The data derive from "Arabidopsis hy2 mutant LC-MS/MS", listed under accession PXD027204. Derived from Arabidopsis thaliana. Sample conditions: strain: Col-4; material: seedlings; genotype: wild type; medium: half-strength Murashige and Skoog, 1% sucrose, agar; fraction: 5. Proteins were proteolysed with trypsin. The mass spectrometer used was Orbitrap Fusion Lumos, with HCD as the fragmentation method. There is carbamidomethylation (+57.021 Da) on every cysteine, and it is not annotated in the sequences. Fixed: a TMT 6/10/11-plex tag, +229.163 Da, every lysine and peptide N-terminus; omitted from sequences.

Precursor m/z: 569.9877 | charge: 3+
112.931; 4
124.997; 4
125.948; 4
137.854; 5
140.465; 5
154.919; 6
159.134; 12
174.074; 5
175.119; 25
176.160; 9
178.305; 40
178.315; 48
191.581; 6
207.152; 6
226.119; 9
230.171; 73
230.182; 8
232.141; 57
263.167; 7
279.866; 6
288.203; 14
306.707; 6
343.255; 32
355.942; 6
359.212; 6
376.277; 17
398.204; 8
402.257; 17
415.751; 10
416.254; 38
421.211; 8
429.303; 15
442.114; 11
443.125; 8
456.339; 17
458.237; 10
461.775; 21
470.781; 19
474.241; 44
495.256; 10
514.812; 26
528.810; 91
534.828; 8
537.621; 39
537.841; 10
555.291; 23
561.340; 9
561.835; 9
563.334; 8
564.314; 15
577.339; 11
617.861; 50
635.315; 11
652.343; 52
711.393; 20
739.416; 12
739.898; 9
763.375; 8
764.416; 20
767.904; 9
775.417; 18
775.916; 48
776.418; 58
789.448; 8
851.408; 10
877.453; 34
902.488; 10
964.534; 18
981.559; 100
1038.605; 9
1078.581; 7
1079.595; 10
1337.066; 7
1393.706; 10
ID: EDKPQPPPEGR 0.99
Calculated monoisotopic mass: 1706.9357 Da
Intensity explained: 39%
Cleavages seen: 8 of 10
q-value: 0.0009
Precursor neutral mass: 1706.941 Da
Ion assignments: y1 = 175.119, intact tag = 230.171, y2 = 232.141, b1 = 359.212, b3^2 = 416.254, int(PPPE) = 421.211, y4 = 458.237, b2 = 474.241, b5^2 = 528.810, y5 = 555.291, prec-NH3^3 = 564.314, b6^2 = 577.339, y9^2 = 617.861, y6-NH3 = 635.315, y6 = 652.343, y7-NH3 = 763.375, y8 = 877.453, b5-H2O = 1038.605